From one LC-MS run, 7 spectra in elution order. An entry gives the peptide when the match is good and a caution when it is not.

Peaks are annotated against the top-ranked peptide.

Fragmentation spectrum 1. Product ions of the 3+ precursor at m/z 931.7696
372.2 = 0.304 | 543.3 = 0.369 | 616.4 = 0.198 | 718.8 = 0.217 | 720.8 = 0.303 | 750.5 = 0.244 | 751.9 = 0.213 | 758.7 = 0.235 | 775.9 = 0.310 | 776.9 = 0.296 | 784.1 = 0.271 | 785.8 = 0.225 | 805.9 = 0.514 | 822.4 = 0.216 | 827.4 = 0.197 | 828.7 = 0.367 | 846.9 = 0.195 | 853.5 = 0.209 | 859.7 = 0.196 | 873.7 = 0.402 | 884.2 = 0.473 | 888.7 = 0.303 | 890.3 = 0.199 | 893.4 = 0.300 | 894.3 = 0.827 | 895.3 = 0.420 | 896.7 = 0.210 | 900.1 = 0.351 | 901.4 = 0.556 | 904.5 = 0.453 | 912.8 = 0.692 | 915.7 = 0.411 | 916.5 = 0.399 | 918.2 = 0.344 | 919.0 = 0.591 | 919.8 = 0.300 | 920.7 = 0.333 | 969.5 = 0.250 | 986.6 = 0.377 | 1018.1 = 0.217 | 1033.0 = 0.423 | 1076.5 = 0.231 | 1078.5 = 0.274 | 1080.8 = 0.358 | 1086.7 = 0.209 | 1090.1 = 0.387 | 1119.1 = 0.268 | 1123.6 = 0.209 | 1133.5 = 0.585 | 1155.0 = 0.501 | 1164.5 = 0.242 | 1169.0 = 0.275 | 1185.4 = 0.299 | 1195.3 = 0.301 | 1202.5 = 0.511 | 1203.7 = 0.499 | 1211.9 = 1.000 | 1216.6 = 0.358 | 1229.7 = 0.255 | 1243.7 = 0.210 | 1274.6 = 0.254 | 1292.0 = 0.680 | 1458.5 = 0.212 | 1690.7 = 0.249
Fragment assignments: 1211.9 [b(24)^2]; 894.3 [y(18)^2]; 912.8 [y(27)^3]; 1292.0 [y(25)^2]; 1155.0 [b(23)^2]; 904.5 [b(19)^2]; 1033.0 [b(21)^2]; 986.6 [y(9)]; 543.3 [y(10)^2]; 775.9 [b(16)^2]; 372.2 [y(4)]; 893.4 [b(9)]; 1078.5 [b(11)]; 969.5 [y(9)-17]; 1690.7 [b(18)-18]; 718.8 [b(15)^2 or y(21)^3]; 1243.7 [y(12)]; 616.4 [y(6)]
Shortlist:
- GGPPGQFHDNAN(+0.98)GGQN(+0.98)GTVQEIMIPAGK (0.30)
- GGPPGQ(+0.98)FHDNAN(+0.98)GGQNGTVQEIMIPAGK (0.25)
- GGPPGQFHDNAN(+0.98)GGQ(+0.98)NGTVQEIMIPAGK (0.05)
- GGPPGQ(+0.98)FHDNANGGQN(+0.98)GTVQEIMIPAGK (0.05)
- something else (0.35)
Same sequence; the site is what is uncertain.

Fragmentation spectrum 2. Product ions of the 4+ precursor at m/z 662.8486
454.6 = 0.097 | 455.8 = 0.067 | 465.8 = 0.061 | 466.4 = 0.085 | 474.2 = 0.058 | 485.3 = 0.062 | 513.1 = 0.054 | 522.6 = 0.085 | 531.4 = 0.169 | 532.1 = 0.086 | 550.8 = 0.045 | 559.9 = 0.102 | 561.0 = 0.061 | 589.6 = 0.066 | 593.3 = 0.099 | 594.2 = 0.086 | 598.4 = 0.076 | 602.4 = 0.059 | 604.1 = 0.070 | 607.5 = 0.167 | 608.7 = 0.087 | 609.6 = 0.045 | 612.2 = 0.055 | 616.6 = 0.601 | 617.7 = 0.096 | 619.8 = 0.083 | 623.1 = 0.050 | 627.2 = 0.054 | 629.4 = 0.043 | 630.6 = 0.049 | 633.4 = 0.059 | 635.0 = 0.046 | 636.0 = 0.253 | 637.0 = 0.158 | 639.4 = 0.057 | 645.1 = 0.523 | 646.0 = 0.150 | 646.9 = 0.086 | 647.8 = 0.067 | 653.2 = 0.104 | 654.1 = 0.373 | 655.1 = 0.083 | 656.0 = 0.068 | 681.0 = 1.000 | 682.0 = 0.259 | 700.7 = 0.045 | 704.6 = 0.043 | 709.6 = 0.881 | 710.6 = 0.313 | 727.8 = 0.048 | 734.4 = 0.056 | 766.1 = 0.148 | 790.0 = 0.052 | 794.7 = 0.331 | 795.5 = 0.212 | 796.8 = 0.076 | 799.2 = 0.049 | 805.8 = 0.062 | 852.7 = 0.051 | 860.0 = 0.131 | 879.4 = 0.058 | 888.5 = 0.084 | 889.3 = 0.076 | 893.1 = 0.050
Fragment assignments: 681.0 [y(13)^2]; 709.6 [y(14)^2]; 616.6 [b(13)^2]; 645.1 [b(14)^2]; 794.7 [y(16)^2]; 636.0 [b(14)-18^2]; 531.4 [b(11)^2]; 766.1 [y(15)^2]; 860.0 [y(17)^2]; 559.9 [b(12)^2]; 454.6 [y(13)^3]; 888.5 [y(18)^2]
Shortlist:
- QLPHGLGGIGMGLGPGGQPIDANHLNK (0.90)

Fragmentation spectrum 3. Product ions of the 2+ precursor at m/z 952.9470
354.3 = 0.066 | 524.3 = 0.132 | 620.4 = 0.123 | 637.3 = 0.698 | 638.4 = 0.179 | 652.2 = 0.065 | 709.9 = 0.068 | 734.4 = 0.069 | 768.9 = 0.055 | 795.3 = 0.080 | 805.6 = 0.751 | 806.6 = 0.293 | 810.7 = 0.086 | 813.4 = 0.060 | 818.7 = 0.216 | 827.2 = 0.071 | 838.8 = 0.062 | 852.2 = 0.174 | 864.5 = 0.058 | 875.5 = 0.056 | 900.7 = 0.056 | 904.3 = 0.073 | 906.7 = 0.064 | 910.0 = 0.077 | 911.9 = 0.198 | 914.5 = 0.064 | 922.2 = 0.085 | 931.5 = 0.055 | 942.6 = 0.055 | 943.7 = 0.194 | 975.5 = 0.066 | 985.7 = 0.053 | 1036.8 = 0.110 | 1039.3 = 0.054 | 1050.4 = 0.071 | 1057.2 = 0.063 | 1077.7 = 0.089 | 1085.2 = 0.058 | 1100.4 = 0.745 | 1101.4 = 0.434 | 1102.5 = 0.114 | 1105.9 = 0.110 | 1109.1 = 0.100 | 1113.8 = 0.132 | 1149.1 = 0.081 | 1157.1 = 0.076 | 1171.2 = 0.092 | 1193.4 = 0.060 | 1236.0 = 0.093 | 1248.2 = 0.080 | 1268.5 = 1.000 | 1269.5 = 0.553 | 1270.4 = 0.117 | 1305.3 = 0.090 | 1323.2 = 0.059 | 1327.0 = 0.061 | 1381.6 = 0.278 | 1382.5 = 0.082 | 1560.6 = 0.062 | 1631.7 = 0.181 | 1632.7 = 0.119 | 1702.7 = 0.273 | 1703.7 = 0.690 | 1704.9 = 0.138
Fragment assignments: 1268.5 [y(13)]; 805.6 [b(8)]; 1100.4 [y(11)]; 637.3 [b(6)]; 1269.5 [y(13)+i]; 1101.4 [y(11)+i]; 806.6 [b(8)+i]; 1381.6 [y(14)]; 1702.7 [b(17)]; 943.7 [parent-18^2]; 1631.7 [b(16)]; 638.4 [b(6)+i]; 524.3 [b(5)]; 620.4 [b(6)-17]; 1632.7 [b(16)+i]; 1382.5 [y(14)+i]; 734.4 [b(7)]; 1560.6 [b(15)]
Shortlist:
- GLPQQLPAPPDEDDSAAPS (0.90)

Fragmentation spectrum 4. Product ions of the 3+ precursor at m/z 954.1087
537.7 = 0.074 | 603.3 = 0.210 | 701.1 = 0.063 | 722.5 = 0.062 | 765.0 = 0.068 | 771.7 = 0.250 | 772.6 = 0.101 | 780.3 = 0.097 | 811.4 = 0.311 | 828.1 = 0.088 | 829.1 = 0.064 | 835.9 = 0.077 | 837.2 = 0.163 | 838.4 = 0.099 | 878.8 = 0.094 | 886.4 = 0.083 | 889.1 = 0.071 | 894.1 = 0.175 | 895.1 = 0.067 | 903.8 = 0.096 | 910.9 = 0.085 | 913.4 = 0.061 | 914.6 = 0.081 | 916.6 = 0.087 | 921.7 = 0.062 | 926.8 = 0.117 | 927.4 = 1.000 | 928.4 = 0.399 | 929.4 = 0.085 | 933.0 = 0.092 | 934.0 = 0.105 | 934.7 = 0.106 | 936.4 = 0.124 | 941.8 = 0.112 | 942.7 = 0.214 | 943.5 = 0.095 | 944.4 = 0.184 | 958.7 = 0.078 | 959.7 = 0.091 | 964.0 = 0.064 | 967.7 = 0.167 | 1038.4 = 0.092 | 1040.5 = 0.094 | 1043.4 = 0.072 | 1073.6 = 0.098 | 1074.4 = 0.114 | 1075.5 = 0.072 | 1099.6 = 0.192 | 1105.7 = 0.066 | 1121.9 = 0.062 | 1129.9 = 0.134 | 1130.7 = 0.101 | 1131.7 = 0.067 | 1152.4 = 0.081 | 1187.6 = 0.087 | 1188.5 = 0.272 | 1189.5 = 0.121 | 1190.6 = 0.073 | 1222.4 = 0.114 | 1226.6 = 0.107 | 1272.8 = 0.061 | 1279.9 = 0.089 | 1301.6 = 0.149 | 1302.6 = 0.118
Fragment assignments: 811.4 [b(8)-18]; 603.3 [y(5)]; 894.1 [b(17)^2]; 1301.6 [b(12)]; 1129.9 [b(22)^2]; 1302.6 [b(12)+i]; 1222.4 [b(24)^2]; 1074.4 [y(10)]; 780.3 [y(15)^2]; 1040.5 [b(10)-18]; 1187.6 [b(11)]; 1152.4 [y(22)^2]; 537.7 [y(10)^2]; 1075.5 [y(10)+i]; 1043.4 [b(20)^2]; 913.4 [b(9)-17]
Shortlist:
- SLNQDVATTKENVSSPDN(+0.98)PSGN(+0.98)GKQDR (0.25)
- SLNQDVATTKEN(+0.98)VSSPDNPSGN(+0.98)GKQDR (0.05)
- something else (0.70)
Same sequence; the site is what is uncertain.

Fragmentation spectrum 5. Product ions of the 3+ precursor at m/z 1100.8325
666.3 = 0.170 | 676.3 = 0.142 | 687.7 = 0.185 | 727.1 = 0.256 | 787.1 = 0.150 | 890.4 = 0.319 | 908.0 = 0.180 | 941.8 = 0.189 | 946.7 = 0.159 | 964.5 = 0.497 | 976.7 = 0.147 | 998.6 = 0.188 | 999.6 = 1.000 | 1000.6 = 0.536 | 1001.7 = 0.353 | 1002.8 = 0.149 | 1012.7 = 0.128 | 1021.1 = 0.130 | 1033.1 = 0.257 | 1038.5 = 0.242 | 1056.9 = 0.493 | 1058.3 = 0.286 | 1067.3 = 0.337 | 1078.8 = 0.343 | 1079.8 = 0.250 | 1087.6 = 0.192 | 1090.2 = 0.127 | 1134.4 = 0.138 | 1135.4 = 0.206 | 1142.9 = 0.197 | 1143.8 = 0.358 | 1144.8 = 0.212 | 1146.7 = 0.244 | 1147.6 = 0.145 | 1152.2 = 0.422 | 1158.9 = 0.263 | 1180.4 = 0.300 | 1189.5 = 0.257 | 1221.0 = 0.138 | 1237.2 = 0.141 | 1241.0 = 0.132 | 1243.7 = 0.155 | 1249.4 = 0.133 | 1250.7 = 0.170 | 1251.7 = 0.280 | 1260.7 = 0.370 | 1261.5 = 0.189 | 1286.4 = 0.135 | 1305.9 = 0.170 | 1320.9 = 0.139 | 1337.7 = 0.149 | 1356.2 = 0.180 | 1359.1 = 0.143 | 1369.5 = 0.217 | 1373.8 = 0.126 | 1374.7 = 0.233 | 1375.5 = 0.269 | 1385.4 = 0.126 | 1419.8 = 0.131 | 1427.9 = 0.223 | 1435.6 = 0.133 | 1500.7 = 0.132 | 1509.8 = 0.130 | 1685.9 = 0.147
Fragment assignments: 999.6 [y(8)]; 1000.6 [y(8)+i]; 964.5 [b(16)^2]; 1056.9 [y(17)^2]; 1260.7 [y(10)]; 890.4 [y(14)^2]; 1375.5 [b(12)]; 1189.5 [b(10)]; 1146.7 [y(9)]; 1261.5 [y(10)+i]; 908.0 [b(15)^2]; 1685.9 [b(14)]; 1147.6 [y(9)+i]; 676.3 [b(6)]; 1249.4 [y(20)^2]; 1500.7 [y(24)^2]; 1021.1 [b(17)^2]; 1373.8 [y(11)]
Shortlist:
- ADNNFNKEQQN(+0.98)AFYEILNM(+15.99)PNLNEEQR (0.45)
- ADNN(+0.98)FNKEQQNAFYEILNM(+15.99)PNLNEEQR (0.10)
- ADNNFNKEQQ(+0.98)NAFYEILNM(+15.99)PNLNEEQR (0.05)
- ADNNFNKEQ(+0.98)QNAFYEILNM(+15.99)PNLNEEQR (0.05)
- something else (0.35)
Same sequence; the site is what is uncertain.

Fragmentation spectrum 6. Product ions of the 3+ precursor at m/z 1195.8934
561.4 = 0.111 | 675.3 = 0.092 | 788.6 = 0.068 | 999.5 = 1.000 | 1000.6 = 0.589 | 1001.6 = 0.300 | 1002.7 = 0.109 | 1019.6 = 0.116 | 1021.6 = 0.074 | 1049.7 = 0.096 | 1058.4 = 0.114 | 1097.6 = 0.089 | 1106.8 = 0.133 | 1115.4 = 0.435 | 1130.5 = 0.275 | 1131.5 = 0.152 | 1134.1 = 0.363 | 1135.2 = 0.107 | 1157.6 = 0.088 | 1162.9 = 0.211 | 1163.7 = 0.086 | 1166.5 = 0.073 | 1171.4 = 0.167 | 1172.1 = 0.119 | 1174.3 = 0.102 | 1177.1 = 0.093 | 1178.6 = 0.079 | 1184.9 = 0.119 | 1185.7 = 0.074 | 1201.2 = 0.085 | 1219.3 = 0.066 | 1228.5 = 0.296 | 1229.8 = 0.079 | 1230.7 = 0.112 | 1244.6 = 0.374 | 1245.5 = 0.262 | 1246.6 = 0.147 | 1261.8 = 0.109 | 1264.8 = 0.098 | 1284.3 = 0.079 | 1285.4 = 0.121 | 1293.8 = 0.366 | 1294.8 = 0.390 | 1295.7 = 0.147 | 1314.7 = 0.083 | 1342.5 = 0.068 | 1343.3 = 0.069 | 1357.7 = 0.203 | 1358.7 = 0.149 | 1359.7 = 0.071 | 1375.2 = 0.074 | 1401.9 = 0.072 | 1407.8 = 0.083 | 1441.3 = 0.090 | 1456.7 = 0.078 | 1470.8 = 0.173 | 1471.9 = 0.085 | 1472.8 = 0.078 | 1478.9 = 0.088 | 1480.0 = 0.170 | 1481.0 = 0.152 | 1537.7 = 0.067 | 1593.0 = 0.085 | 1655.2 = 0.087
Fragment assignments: 999.5 [y(8)]; 1000.6 [y(8)+i]; 1115.4 [b(19)^2]; 1244.6 [y(10)]; 1293.8 [b(22)^2]; 1134.1 [y(28)^3]; 1228.5 [b(21)^2]; 1130.5 [y(9) or b(10)-17]; 1162.9 [y(19)^2 or b(20)-18^2]; 1357.7 [y(11)]; 1470.8 [y(12)]; 1358.7 [y(11)+i]; 1285.4 [b(22)-18^2]; 1019.6 [b(9)]; 1058.4 [b(18)^2]; 561.4 [y(4)]; 1049.7 [b(18)-18^2]; 675.3 [y(5)]; 1471.9 [y(12)+i]; 1284.3 [y(21)^2]; 788.6 [y(6)]
Shortlist:
- ADAQQN(+0.98)KFN(+0.98)KDQQSAFYEILNMPNLNEEQR (0.15)
- ADAQ(+0.98)QN(+0.98)KFNKDQQSAFYEILNMPNLNEEQR (0.10)
- ADAQQ(+0.98)N(+0.98)KFNKDQQSAFYEILNMPNLNEEQR (0.10)
- ADAQ(+0.98)QNKFN(+0.98)KDQQSAFYEILNMPNLNEEQR (0.10)
- something else (0.55)
Same sequence; the site is what is uncertain.

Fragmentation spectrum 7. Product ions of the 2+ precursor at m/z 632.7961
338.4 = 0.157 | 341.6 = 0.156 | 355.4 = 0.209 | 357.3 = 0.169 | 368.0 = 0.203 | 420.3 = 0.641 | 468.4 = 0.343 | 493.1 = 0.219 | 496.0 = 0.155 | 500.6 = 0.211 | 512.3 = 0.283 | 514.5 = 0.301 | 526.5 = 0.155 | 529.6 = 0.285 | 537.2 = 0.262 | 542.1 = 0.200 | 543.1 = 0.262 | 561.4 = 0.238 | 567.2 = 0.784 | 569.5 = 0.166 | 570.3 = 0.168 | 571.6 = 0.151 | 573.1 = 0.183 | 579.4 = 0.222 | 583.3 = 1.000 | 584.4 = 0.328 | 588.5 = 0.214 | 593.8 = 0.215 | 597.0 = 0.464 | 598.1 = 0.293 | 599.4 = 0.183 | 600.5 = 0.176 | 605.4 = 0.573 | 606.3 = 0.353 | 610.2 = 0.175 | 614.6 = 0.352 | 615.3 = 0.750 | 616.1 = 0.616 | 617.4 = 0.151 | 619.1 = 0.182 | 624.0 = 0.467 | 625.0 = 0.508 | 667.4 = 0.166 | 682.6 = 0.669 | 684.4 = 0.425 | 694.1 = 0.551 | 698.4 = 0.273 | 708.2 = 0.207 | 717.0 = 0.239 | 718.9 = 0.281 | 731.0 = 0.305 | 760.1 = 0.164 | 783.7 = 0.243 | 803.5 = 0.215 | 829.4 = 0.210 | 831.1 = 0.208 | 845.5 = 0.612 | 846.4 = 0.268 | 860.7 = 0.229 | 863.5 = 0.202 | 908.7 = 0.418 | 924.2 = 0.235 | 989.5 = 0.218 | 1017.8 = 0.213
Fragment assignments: 583.3 [y(5)]; 567.2 [b(5)]; 682.6 [b(6)]; 420.3 [y(4)]; 845.5 [b(7)]; 624.0 [parent-18^2]; 908.7 [y(8)]; 584.4 [y(5)+i]; 698.4 [y(6)]; 846.4 [b(7)+i]; 989.5 [b(9)]; 357.3 [b(3)]
Shortlist:
- LENPLDYGSAW (0.95)

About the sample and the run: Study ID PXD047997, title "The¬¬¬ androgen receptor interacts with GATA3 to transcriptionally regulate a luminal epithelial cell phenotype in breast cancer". The sample was taken from Homo sapiens. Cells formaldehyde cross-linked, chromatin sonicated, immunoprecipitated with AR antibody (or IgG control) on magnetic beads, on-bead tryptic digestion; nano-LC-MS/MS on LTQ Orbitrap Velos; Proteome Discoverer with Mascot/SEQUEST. Sample details: material: breast cancer cell line chromatin; extract: chromatin immunoprecipitation (RIME). Protein cleavage by trypsin. MS instrument: LTQ Orbitrap Velos | fragmentation: CID. Low-resolution MS/MS; allow 0.5 m/z on fragment masses.